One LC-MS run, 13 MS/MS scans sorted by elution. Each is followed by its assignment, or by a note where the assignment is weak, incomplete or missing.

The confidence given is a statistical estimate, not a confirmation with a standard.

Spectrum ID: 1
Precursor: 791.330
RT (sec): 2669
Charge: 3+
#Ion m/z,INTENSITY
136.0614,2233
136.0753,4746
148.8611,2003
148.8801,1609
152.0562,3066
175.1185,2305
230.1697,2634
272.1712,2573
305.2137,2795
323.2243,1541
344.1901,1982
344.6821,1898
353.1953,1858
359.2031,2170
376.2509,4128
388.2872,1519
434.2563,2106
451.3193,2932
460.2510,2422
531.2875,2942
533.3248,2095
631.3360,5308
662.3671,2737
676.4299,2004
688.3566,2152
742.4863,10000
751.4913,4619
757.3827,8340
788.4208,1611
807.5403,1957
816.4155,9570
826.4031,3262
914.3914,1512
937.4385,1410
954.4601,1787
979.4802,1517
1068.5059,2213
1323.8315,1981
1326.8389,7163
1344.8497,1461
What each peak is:
175.1185  y1 +R
272.1712  y2 +P
359.2031  y3 +S
460.2510  y4 +T
531.2875  y5 +A
757.3827  y7 +PE
376.2509  b1 +(+304.21)-A
914.3914  b6
826.4031  y8-H3PO4
954.4601  y9-H3PO4
1068.5059  y10-H3PO4
631.3360  b4-H3PO4
688.3566  b5-H3PO4
816.4155  b6-H3PO4
979.4802  b7-H3PO4
136.0753  immonium Y
305.2137  cleaved tag
First choice: (+304.21)-AAS(+79.97)DGQYENQS(+79.97)PEATSPR, 99%
Protein: Tensin-1 (Tns1, E9Q0S6)
Order taken from the database: A2-Q6, Y7-S11, P12-E13

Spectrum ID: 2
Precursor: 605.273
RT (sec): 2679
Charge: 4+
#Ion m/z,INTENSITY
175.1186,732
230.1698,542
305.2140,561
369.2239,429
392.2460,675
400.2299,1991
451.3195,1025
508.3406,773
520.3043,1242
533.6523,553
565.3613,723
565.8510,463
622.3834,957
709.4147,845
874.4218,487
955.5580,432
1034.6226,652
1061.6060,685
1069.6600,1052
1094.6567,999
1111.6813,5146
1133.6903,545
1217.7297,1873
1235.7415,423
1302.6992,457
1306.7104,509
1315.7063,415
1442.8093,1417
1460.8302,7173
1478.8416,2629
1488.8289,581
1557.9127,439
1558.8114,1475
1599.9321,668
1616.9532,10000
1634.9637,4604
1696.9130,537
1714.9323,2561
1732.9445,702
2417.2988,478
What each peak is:
451.3195  y1 +K(+304.21)
508.3406  y2 +G
565.3613  y3 +G
622.3834  y4 +G
709.4147  y5 +S
392.2460  b1 +(+304.21)-S
520.3043  b2 +Q
305.2140  cleaved tag
First choice: (+304.21)-SQSS(+79.97)DTEQPS(+79.97)PTSGGGK(+304.21), 20% / (+304.21)-SQS(+79.97)SDTEQPS(+79.97)PTSGGGK(+304.21), 15% / (+304.21)-SQS(+79.97)S(+79.97)DTEQPSPTSGGGK(+304.21), 15% / (+304.21)-SQSSDT(+79.97)EQPS(+79.97)PTSGGGK(+304.21), 10%
Positional isomers that this scan does not fully resolve.

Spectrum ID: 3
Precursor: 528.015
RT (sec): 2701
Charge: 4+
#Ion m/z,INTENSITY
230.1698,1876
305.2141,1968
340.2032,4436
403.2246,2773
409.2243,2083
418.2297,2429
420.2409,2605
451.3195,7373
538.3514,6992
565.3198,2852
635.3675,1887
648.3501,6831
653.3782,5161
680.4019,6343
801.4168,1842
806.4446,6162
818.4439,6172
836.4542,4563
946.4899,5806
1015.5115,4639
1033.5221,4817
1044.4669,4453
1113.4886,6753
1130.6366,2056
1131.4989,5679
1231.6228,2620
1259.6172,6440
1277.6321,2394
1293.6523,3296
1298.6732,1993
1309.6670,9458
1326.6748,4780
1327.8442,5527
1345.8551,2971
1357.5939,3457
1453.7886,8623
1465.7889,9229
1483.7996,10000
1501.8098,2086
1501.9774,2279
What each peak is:
451.3195  y1 +K(+304.21)
538.3514  y2 +S
653.3782  y3 +D
1044.4669  b6
1131.4989  b7 +S
1357.5939  b9 +PE
635.3675  y3-H2O
946.4899  b6-H3PO4
1033.5221  b7-H3PO4
1113.4886  b7-H2O
1259.6172  b9-H3PO4
305.2141  cleaved tag
First choice: (+304.21)-RAST(+79.97)EDSPEVDSK(+304.21), 60% / (+304.21)-RAS(+79.97)TEDSPEVDSK(+304.21), 40%
Positional isomers that this scan does not fully resolve.
Protein: Transient receptor potential cation channel subfamily M member 7 (Trpm7, Q923J1)

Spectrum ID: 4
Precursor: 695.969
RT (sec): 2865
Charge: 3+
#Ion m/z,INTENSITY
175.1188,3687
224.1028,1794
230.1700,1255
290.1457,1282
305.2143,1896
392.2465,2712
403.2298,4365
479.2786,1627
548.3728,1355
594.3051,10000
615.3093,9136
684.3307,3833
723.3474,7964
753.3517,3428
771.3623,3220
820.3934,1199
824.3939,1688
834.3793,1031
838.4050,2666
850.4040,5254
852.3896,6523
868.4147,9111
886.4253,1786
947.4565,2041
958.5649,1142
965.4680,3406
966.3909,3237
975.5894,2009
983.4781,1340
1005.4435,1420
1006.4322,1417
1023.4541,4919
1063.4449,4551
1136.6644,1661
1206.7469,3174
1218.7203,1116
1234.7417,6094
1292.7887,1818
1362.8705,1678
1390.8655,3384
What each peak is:
175.1188  y1 +R
290.1457  y2 +D
403.2298  y3 +L
615.3093  y5 +PD
966.3909  y8 +PSS(+79.97)
1063.4449  y9 +P
392.2465  b1 +(+304.21)-S
479.2786  b2 +S
594.3051  b3 +D
723.3474  b4 +E
852.3896  b5 +E
1023.4541  b7 +NG
684.3307  y6-H3PO4
771.3623  y7-H3PO4
868.4147  y8-H3PO4
965.4680  y9-H3PO4
834.3793  b5-H2O
1005.4435  b7-H2O
1006.4322  b7-NH3
824.3939  a5
305.2143  cleaved tag
First choice: (+304.21)-SSDEENGPPSS(+79.97)PDLDR, 95%
Protein: Proline-rich AKT1 substrate 1 (Akt1s1, Q9D1F4)
Order taken from the database: N6-G7, P9-S11, P12-D13

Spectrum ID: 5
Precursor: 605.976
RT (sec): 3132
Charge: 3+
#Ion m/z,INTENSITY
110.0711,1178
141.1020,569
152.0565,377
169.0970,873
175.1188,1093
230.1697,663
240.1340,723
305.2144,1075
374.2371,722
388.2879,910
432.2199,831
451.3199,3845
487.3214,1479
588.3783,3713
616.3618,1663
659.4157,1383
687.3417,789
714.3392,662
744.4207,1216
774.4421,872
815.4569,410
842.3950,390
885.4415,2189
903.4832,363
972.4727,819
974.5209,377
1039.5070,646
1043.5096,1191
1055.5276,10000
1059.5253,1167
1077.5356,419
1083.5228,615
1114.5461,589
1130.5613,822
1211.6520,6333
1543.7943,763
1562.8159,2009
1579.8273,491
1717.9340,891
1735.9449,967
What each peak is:
451.3199  y1 +K(+304.21)
588.3783  y2 +H
659.4157  y3 +A
774.4421  y4 +D
903.4832  y5 +E
974.5209  y6 +A
714.3392  b3 +(+304.21)-S(+79.97)IE
842.3950  b4 +Q
487.3214  b2-H3PO4
616.3618  b3-H3PO4
744.4207  b4-H3PO4
815.4569  b5-H3PO4
1059.5253  b7-H3PO4
1130.5613  b8-H3PO4
110.0711  immonium H
305.2144  cleaved tag
First choice: (+304.21)-S(+79.97)IEQAEDAHK(+304.21), 99%
Protein: Transcription factor HIVEP2 (Hivep2, Q3UHF7)
Order taken from the database: S1-E3

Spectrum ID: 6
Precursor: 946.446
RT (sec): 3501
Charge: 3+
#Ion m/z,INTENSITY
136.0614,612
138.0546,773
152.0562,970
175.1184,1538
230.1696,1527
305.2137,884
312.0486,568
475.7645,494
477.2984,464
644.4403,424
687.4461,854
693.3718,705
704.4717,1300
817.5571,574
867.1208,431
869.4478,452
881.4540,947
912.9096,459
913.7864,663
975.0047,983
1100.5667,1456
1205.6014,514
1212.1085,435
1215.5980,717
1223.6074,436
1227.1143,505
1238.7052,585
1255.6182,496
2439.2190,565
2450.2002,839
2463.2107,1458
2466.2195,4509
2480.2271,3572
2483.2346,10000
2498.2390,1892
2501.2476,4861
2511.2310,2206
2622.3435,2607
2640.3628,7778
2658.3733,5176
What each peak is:
175.1184  y1 +R
704.4717  y3 +PK(+304.21)
817.5571  y4 +I
1238.7052  y7 +YEE
477.2984  b2 +(+304.21)-TA
693.3718  b4 +SE
475.7645  b6²⁺ +TR
687.4461  y3-NH3
1205.6014  b9-H3PO4
913.7864  precursor-H3PO4³⁺
305.2137  cleaved tag
First choice: (+304.21)-TASETRS(+79.97)EGS(+79.97)EYEEIPK(+304.21)R, 70% / (+304.21)-TASET(+79.97)RSEGS(+79.97)EYEEIPK(+304.21)R, 5% / (+304.21)-TASETRSEGS(+79.97)EY(+79.97)EEIPK(+304.21)R, 5%
Positional isomers that this scan does not fully resolve.

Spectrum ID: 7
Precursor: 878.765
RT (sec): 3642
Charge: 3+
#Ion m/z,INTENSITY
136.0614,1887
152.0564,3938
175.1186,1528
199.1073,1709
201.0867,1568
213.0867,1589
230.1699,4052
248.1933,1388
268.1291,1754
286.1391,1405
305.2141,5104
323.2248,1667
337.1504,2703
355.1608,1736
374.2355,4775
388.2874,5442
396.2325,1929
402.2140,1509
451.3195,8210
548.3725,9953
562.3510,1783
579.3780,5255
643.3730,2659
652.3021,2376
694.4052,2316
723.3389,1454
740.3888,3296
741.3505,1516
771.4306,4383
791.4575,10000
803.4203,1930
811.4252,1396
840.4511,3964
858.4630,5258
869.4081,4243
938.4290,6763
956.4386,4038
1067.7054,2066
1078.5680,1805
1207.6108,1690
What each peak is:
451.3195  y1 +K(+304.21)
579.3780  y2 +Q
694.4052  y3 +D
791.4575  y4 +P
396.2325  y4²⁺
1078.5680  y7 +AES
1207.6108  y8 +E
741.3505  b4
869.4081  b5 +Q
956.4386  b6 +S
562.3510  y2-NH3
652.3021  b3-H2O
643.3730  b4-H3PO4
723.3389  b4-H2O
771.4306  b5-H3PO4
858.4630  b6-H3PO4
938.4290  b6-H2O
199.1073  PT internal
201.0867  EA internal
213.0867  PD internal
268.1291  SPT-H2O internal
286.1391  SPT internal
305.2141  cleaved tag
First choice: (+304.21)-S(+79.97)PTAQSPTSSVEAESPDQK(+304.21), 99%
Protein: GRAM domain-containing protein 2B (Gramd2b, Q6PEM6)
Order taken from the database: S1-A4, P7-V11, A13-S15

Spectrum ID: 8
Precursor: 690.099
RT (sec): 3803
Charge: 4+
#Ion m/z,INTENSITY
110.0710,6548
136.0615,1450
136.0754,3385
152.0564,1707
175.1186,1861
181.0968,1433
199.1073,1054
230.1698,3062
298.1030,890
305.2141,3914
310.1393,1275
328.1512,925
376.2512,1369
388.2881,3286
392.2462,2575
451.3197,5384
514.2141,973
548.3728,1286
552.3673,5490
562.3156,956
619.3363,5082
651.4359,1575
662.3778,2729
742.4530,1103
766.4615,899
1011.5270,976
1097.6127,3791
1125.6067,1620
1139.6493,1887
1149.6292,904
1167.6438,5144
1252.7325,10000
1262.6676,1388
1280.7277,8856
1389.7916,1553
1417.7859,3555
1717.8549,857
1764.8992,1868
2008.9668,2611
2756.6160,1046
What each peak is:
451.3197  y1 +K(+304.21)
552.3673  y2 +T
651.4359  y3 +V
766.4615  y4 +D
392.2462  b1 +(+304.21)-S
742.4530  b4 +PPR
1167.6438  b9
1280.7277  b10 +L
1417.7859  b11 +H
1149.6292  b9-H2O
1764.8992  b14-H3PO4
2008.9668  b16-H3PO4
1139.6493  a9
1252.7325  a10
1389.7916  a11
110.0710  immonium H
136.0754  immonium Y
305.2141  cleaved tag
First choice: (+304.21)-SPPRPSPGSLHYS(+79.97)DEDVTK(+304.21), 95%
Protein: Protein sidekick-2 (Sdk2, Q6V4S5)
Order taken from the database: P2-R4, P5-S9, Y12-E15

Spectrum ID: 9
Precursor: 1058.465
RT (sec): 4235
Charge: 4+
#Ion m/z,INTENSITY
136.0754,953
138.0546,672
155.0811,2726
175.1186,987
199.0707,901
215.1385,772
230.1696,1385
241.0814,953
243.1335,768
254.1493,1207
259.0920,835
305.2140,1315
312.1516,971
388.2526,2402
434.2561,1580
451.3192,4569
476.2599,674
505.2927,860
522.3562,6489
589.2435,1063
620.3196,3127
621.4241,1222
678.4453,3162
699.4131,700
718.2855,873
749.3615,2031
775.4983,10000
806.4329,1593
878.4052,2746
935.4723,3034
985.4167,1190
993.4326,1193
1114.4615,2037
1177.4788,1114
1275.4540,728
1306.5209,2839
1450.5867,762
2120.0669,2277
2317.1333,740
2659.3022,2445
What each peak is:
451.3192  y1 +K(+304.21)
522.3562  y2 +A
621.4241  y3 +V
678.4453  y4 +G
775.4983  y5 +P
388.2526  y5²⁺
434.2561  b1 +(+304.21)-E
505.2927  b2 +A
620.3196  b3 +D
749.3615  b4 +E
878.4052  b5 +E
993.4326  b6 +D
1275.4540  b8 +S(+79.97)D
1306.5209  b9-H3PO4
1450.5867  b22-H3PO4²⁺
155.0811  PG internal
215.1385  EL-CO internal
241.0814  EE-H2O internal
243.1335  EL internal
254.1493  PGV internal
259.0920  EE internal
136.0754  immonium Y
305.2140  cleaved tag
First choice: (+304.21)-EADEEDS(+79.97)DEETSYPERSEQEEELESEPGVAK(+304.21), 98%
Protein: Mitochondrial transcription rescue factor 1 (Mtres1, Q9CQF4)
Order taken from the database: S7-D8, E9-E26

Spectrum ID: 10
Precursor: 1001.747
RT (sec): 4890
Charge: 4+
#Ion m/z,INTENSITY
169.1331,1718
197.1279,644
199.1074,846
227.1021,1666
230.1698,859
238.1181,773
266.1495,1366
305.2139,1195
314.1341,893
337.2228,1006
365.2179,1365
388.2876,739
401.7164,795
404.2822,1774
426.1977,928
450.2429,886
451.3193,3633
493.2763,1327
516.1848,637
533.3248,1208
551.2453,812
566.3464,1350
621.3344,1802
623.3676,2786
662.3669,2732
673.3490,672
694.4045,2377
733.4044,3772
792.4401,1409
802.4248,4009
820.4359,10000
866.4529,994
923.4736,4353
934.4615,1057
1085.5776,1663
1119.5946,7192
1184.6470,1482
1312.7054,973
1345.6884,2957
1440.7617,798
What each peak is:
451.3193  y1 +K(+304.21)
566.3464  y2 +D
623.3676  y3 +G
694.4045  y4 +A
866.4529  y6 +GD
923.4736  y7 +G
1119.5946  y9 +PV
1345.6884  y11 +PE
673.3490  y11²⁺
404.2822  b1 +(+304.21)-V
533.3248  b2 +E
662.3669  b3 +E
733.4044  b4 +A
820.4359  b5 +S
1085.5776  b8 +PPA
1184.6470  b9 +V
1312.7054  b10 +Q
1440.7617  b11 +Q
802.4248  b5-H2O
792.4401  a5
169.1331  PV-CO internal
197.1279  PV internal
199.1074  PT internal
227.1021  PE internal
266.1495  PPA internal
314.1341  PTD internal
365.2179  PPAV internal
426.1977  PVGGD internal
493.2763  PPAVQ internal
621.3344  PPAVQQ internal
305.2139  cleaved tag
First choice: (+304.21)-VEEASPPAVQQPTDPAS(+79.97)PTVATTPEPVGGDAGDK(+304.21), 60% / (+304.21)-VEEASPPAVQQPTDPASPTVATT(+79.97)PEPVGGDAGDK(+304.21), 20% / (+304.21)-VEEASPPAVQQPT(+79.97)DPASPTVATTPEPVGGDAGDK(+304.21), 10% / (+304.21)-VEEASPPAVQQPTDPASPT(+79.97)VATTPEPVGGDAGDK(+304.21), 5%
Positional isomers that this scan does not fully resolve.
Protein: DNA (cytosine-5)-methyltransferase 3A (Dnmt3a, O88508)

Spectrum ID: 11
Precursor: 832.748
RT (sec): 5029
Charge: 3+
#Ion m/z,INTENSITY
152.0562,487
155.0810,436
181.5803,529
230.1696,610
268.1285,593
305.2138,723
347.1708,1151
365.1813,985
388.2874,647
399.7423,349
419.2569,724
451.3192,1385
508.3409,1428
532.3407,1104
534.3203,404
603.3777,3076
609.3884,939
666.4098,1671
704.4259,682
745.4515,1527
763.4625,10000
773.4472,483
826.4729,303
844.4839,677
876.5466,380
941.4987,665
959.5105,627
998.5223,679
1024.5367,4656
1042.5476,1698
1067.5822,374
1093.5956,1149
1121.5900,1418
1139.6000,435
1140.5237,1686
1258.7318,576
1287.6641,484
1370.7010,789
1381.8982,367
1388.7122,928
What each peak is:
451.3192  y1 +K(+304.21)
508.3409  y2 +G
609.3884  y3 +T
666.4098  y4 +G
763.4625  y5 +P
876.5466  y6 +I
1258.7318  y10
419.2569  b1 +(+304.21)-N
532.3407  b2 +L
603.3777  b3 +A
704.4259  b4 +T
745.4515  y5-H2O
773.4472  b5-H3PO4
844.4839  b6-H3PO4
959.5105  b7-H3PO4
1140.5237  b8-H3PO4
155.0810  PG internal
305.2138  cleaved tag
First choice: (+304.21)-NLATS(+79.97)ADT(+79.97)PPSTIPGTGK(+304.21), 95%
Protein: Serine/threonine-protein kinase SMG1 (Smg1, Q8BKX6)
Order taken from the database: S5-T8, P9-T12

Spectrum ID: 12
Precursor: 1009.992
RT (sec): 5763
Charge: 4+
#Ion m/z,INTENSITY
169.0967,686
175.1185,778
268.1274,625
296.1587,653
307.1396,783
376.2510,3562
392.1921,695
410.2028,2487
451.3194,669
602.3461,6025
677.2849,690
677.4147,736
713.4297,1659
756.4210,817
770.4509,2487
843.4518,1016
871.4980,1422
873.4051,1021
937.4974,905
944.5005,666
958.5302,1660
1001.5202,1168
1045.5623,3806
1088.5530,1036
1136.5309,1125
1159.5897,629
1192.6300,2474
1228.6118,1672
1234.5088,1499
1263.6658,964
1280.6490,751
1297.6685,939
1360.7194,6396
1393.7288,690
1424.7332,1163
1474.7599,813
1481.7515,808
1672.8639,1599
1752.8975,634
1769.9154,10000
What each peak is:
175.1185  y1 +R
713.4297  y7
770.4509  y8 +G
871.4980  y9 +T
958.5302  y10 +S
1045.5623  y11 +S
1192.6300  y12 +F
1263.6658  y13 +A
1360.7194  y14 +P
1474.7599  y15 +N
1672.8639  y17 +PT
1769.9154  y18 +P
376.2510  b1 +(+304.21)-A
602.3461  b3 +PE
756.4210  b5 +PG
843.4518  b6 +S
944.5005  b7 +T
1001.5202  b8 +G
1088.5530  b9 +S
1159.5897  b10 +A
1752.8975  y18-NH3
1228.6118  b11-H3PO4
1424.7332  b13-H3PO4
1481.7515  b14-H3PO4
169.0967  AP internal
296.1587  PPT internal
410.2028  PPTN internal
First choice: (+304.21)-APEPGSTGSAS(+79.97)PVGSTPSTGSAPPTNPAFSSTGPASGLLR, 95%
Protein: FH1/FH2 domain-containing protein 1 (Fhod1, Q6P9Q4)
Order taken from the database: P2-E3, P4-G5, S11-A22, P24-T25, P34-L39

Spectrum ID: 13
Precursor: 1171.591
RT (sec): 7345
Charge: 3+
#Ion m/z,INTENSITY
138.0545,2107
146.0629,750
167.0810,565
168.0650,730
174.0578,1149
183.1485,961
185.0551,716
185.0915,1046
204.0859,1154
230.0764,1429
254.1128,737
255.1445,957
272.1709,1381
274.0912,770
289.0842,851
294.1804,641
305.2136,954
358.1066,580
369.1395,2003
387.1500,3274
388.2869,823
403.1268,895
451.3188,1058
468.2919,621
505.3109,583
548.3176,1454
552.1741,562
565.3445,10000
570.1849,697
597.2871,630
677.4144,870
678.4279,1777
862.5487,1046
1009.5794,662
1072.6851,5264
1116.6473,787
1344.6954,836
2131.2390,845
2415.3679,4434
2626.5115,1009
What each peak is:
272.1709  y2 +PR
468.2919  y4 +PV
565.3445  y5 +P
678.4279  y6 +L
862.5487  y8 +AL
1072.6851  y10 +PL
174.0578  b1 +(+42.01)-M
289.0842  b2 +D
403.1268  b3 +N
255.1445  y2-NH3
548.3176  y5-NH3
1009.5794  y16-H3PO4²⁺
2131.2390  y17-H3PO4
1116.6473  y18-H3PO4²⁺
2626.5115  y22-H3PO4
570.1849  b5-NH3
146.0629  a1
167.0810  PS-H2O internal
185.0915  PS internal
230.0764  DN internal
294.1804  PPV internal
387.1500  PSSD internal
597.2871  PSSDPL internal
305.2136  cleaved tag
First choice: (+42.01)-MDNPSSDPLPSTLS(+79.97)GEEEK(+304.21)PLALLPPVPR, 90%
Order taken from the database: P4-K19, P20-L21, A22-L23, P26-V27, P28-R29

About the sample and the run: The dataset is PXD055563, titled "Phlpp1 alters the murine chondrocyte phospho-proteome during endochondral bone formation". The sample originates from Mus musculus. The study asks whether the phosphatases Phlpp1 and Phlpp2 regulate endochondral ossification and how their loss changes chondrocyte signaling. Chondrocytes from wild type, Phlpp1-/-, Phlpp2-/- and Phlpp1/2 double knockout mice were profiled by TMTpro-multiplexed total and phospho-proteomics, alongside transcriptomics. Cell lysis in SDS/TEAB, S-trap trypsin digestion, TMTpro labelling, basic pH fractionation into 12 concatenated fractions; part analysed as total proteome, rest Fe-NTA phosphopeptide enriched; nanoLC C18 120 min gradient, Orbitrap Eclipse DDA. Recorded for this sample: material: chondrocytes; extract: phosphopeptide enriched (Fe-NTA); fraction: 08. Proteins were proteolysed with trypsin.